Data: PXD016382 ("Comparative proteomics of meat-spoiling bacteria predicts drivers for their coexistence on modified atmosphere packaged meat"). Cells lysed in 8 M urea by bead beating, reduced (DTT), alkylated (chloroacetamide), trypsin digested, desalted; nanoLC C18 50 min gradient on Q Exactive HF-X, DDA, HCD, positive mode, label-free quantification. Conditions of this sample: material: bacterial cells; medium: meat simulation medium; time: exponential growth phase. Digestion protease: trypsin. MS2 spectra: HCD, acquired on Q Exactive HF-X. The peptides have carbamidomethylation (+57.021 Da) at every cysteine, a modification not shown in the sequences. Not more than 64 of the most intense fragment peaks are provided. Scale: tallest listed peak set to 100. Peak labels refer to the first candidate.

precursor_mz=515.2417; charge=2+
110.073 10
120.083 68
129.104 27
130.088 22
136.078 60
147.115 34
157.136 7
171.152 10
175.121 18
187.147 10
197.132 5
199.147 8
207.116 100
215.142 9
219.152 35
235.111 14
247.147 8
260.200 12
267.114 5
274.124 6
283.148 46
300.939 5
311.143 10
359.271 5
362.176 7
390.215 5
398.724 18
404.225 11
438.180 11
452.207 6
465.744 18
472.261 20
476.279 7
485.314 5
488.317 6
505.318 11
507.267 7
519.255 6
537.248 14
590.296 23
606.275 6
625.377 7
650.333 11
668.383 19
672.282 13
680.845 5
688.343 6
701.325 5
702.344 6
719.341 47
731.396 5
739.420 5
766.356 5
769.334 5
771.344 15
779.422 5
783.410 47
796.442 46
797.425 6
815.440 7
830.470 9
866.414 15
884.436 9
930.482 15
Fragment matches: y1+ +R (175.121), y3+ +TQ (404.225), y4+ +D (519.255), y5+ +A (590.296), y6+ +E (719.341), y7+ +F (866.414), b2+ +YF (311.143), y6-H2O+ (701.325), a2+ (283.148), immonium F (120.083), immonium Y (136.078)
ID: YFEADTQR [almost certain, 99%]
Modifications: none
Formula: C45H64N12O16
Monoisotopic mass: 1028.4563 Da
Share of listed intensity explained: 30%
Cleavages seen: 6 of 7
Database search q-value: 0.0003
Order not fixed by the main ion series: T6-Q7
Probable second peptide in the scan: SFGNHEVLK, 2+, precursor 515.78. Ions: y1+ (147.115), b2+ (235.111), y2+ (260.200), y3+ (359.271), y4+ (488.317), y5+ (625.377), b6+ (672.282), y6+ (739.420), y7+ (796.442), b8+ (884.436)